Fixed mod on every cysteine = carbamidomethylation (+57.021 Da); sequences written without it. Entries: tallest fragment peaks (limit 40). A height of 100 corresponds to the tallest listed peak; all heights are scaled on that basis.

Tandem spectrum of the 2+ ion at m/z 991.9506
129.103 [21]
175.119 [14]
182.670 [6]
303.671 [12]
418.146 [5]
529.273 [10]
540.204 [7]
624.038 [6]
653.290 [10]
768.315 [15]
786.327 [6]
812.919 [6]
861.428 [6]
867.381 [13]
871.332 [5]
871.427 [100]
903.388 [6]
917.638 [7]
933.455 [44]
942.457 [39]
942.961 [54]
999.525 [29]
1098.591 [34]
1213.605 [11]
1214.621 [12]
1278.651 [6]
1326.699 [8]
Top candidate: unassigned
Precursor neutral mass: 1981.887 Da

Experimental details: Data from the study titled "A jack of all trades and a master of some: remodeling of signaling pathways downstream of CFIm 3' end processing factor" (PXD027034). Organism(s): Homo sapiens. The sample: material: cultured cells (cell line). Acquisition instrument: Q Exactive HF.